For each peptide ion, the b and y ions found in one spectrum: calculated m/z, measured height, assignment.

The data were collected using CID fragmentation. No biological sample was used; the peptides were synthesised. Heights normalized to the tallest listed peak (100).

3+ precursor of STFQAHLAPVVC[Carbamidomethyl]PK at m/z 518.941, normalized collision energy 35
mz 147.11 abund 1 = y1,
mz 189.09 abund 6 = b2,
mz 202.60 abund 1 = y3++,
mz 244.17 abund 1 = y2,
mz 252.14 abund 1 = y4++,
mz 336.16 abund 1 = b3,
mz 350.20 abund 67 = y6++,
mz 385.72 abund 2 = y7++,
mz 393.20 abund 2 = b7++,
mz 404.20 abund 2 = y3,
mz 428.72 abund 26 = b8++,
mz 442.26 abund 1 = y8++,
mz 464.21 abund 1 = b4,
mz 477.25 abund 3 = b9++,
mz 503.26 abund 9 = y4,
mz 510.79 abund 3 = y9++,
mz 526.78 abund 1 = b10++,
mz 535.25 abund 1 = b5,
mz 546.31 abund 9 = y10++,
mz 576.31 abund 1 = b11++,
mz 602.33 abund 5 = y5,
mz 610.33 abund 6 = y11++,
mz 656.33 abund 1 = b12++,
mz 672.31 abund 2 = b6,
mz 683.87 abund 100 = y12++,
mz 699.39 abund 64 = y6,
mz 734.39 abund 2 = y13++,
mz 770.42 abund 2 = y7,
mz 785.39 abund 1 = b7,
mz 856.43 abund 19 = b8,
mz 883.51 abund 1 = y8,
mz 953.48 abund 1 = b9,
mz 1020.57 abund 1 = y9,
mz 1052.55 abund 1 = b10,
mz 1091.60 abund 1 = y10

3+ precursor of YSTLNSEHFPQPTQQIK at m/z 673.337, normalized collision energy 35
mz 251.10 abund 7 = b2,
mz 260.20 abund 1 = y2,
mz 309.18 abund 1 = y5++,
mz 352.15 abund 2 = b3,
mz 357.71 abund 10 = y6++,
mz 388.26 abund 1 = y3,
mz 465.23 abund 3 = b4,
mz 466.71 abund 1 = b8++,
mz 470.27 abund 29 = y8++,
mz 516.31 abund 2 = y4,
mz 540.24 abund 2 = b9++,
mz 543.80 abund 9 = y9++,
mz 579.28 abund 5 = b5,
mz 588.77 abund 3 = b10++,
mz 612.33 abund 8 = y10++,
mz 617.36 abund 3 = y5,
mz 652.80 abund 36 = b11++,
mz 666.31 abund 1 = b6,
mz 676.85 abund 1 = y11++,
mz 701.33 abund 1 = b12++,
mz 714.41 abund 58 = y6,
mz 720.37 abund 25 = y12++,
mz 751.85 abund 1 = b13++,
mz 777.39 abund 83 = y13++,
mz 795.35 abund 1 = b7,
mz 815.88 abund 1 = b14++,
mz 833.93 abund 31 = y14++,
mz 842.47 abund 3 = y7,
mz 879.91 abund 2 = b15++,
mz 884.45 abund 100 = y15++,
mz 927.97 abund 28 = y16++,
mz 932.41 abund 7 = b8,
mz 936.45 abund 3 = b16++,
mz 939.53 abund 12 = y8,
mz 1079.48 abund 10 = b9,
mz 1086.59 abund 2 = y9,
mz 1176.53 abund 1 = b10,
mz 1223.65 abund 1 = y10,
mz 1304.59 abund 2 = b11

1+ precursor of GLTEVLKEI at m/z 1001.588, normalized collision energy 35
mz 389.24 abund 9 = y3,
mz 401.20 abund 3 = b4,
mz 500.27 abund 13 = b5,
mz 502.32 abund 6 = y4,
mz 601.39 abund 4 = y5,
mz 613.36 abund 24 = b6,
mz 730.43 abund 2 = y6,
mz 741.45 abund 7 = b7,
mz 831.48 abund 3 = y7,
mz 870.49 abund 100 = b8,
mz 944.57 abund 1 = y8

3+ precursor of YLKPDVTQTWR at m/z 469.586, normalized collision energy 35
mz 175.12 abund 6 = y1,
mz 181.10 abund 1 = y2++,
mz 203.13 abund 1 = b3++,
mz 231.63 abund 3 = y3++,
mz 277.15 abund 29 = b2,
mz 295.66 abund 10 = y4++,
mz 309.17 abund 3 = b5++,
mz 346.18 abund 24 = y5++,
mz 358.70 abund 14 = b6++,
mz 361.20 abund 22 = y2,
mz 405.25 abund 5 = b3,
mz 409.23 abund 54 = b7++,
mz 453.23 abund 5 = y7++,
mz 462.25 abund 59 = y3,
mz 473.26 abund 1 = b8++,
mz 501.75 abund 7 = y8++,
mz 502.30 abund 6 = b4,
mz 523.78 abund 9 = b9++,
mz 565.80 abund 100 = y9++,
mz 590.30 abund 64 = y4,
mz 617.33 abund 8 = b5,
mz 622.34 abund 13 = y10++,
mz 691.35 abund 12 = y5,
mz 716.40 abund 41 = b6,
mz 790.42 abund 1 = y6,
mz 817.45 abund 12 = b7,
mz 905.45 abund 1 = y7,
mz 945.50 abund 2 = b8,
mz 1002.50 abund 1 = y8,
mz 1046.55 abund 1 = b9

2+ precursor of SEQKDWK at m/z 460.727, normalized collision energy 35
mz 147.11 abund 2 = y1,
mz 217.08 abund 4 = b2,
mz 237.12 abund 1 = b4++,
mz 294.63 abund 1 = b5++,
mz 333.19 abund 86 = y2,
mz 345.14 abund 4 = b3,
mz 352.69 abund 6 = y5++,
mz 417.21 abund 1 = y6++,
mz 448.22 abund 3 = y3,
mz 473.24 abund 5 = b4,
mz 576.31 abund 3 = y4,
mz 588.26 abund 100 = b5,
mz 704.37 abund 8 = y5,
mz 774.34 abund 3 = b6,
mz 833.42 abund 1 = y6

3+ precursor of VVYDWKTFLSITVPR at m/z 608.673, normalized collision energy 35
mz 175.12 abund 1 = y1,
mz 186.12 abund 1 = y3++,
mz 199.14 abund 4 = b2,
mz 236.65 abund 1 = y4++,
mz 272.17 abund 2 = y2,
mz 293.19 abund 1 = y5++,
mz 336.71 abund 2 = y6++,
mz 362.21 abund 1 = b3,
mz 371.24 abund 9 = y3,
mz 393.25 abund 1 = y7++,
mz 396.21 abund 1 = b6++,
mz 472.29 abund 34 = y4,
mz 477.23 abund 2 = b4,
mz 517.31 abund 1 = y9++,
mz 520.27 abund 1 = b8++,
mz 576.81 abund 3 = b9++,
mz 581.35 abund 2 = y10++,
mz 585.37 abund 7 = y5,
mz 663.31 abund 10 = b5,
mz 672.40 abund 13 = y6,
mz 674.39 abund 4 = y11++,
mz 676.87 abund 7 = b11++,
mz 727.39 abund 12 = b12++,
mz 731.91 abund 8 = y12++,
mz 776.92 abund 1 = b13++,
mz 785.49 abund 2 = y7,
mz 791.41 abund 2 = b6,
mz 813.44 abund 100 = y13++,
mz 825.45 abund 1 = b14++,
mz 862.97 abund 3 = y14++,
mz 892.46 abund 1 = b7,
mz 932.56 abund 1 = y8,
mz 1033.60 abund 1 = y9,
mz 1039.52 abund 2 = b8,
mz 1152.61 abund 3 = b9,
mz 1161.70 abund 1 = y10,
mz 1239.64 abund 2 = b10,
mz 1352.72 abund 1 = b11,
mz 1453.77 abund 1 = b12